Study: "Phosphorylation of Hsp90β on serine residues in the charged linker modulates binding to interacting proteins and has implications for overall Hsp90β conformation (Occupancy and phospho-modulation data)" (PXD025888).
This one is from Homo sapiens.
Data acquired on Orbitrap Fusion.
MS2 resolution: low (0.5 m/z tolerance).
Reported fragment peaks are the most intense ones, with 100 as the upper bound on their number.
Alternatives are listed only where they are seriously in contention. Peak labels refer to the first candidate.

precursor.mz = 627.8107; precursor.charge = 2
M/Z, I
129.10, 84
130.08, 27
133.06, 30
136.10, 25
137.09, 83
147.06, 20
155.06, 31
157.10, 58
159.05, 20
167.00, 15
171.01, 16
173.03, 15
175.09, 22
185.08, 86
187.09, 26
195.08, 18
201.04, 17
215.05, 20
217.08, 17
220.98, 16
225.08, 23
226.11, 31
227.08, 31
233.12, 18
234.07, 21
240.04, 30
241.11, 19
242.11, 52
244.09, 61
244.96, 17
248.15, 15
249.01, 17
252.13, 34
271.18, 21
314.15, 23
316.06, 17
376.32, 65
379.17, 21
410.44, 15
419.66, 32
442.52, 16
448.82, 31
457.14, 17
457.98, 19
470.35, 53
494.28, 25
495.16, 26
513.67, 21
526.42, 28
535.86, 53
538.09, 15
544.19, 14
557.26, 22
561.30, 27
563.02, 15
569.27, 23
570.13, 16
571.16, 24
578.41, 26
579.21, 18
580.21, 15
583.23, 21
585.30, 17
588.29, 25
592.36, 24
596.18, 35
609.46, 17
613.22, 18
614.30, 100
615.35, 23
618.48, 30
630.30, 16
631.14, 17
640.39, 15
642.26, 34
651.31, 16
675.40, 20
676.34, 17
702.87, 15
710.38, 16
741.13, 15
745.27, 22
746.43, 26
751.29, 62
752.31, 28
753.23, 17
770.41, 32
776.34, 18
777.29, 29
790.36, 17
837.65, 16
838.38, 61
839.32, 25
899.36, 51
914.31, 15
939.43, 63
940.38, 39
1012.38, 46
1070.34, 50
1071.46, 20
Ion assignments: 242.11: y2; 557.26: y5; 614.30: y6; 751.29: y7; 376.32: y7 2+; 838.38: y8; 419.66: y8 2+; 939.43: y9; 592.36: y11 2+; 316.06: b3; 225.08: y2-NH3; 157.10: a2; 167.00: b2-H2O or y1-H2O; 185.08: y1 or b2; 470.35: y4 or y9 2+; 535.86: y10 2+ or b11 2+; 1070.34: y10 or b11; 615.35: y6 13C; 752.31: y7 13C; 839.32: y8 13C; 940.38: y9 13C
Possible identities: {"ALMTSHGSVEGR(+10.01)": 0.99}
Theoretical neutral mass: 1253.6062 Da
Error: +0.5 ppm
Explained intensity: 33%
Cleavages seen: 7 of 11
Organism: Homo sapiens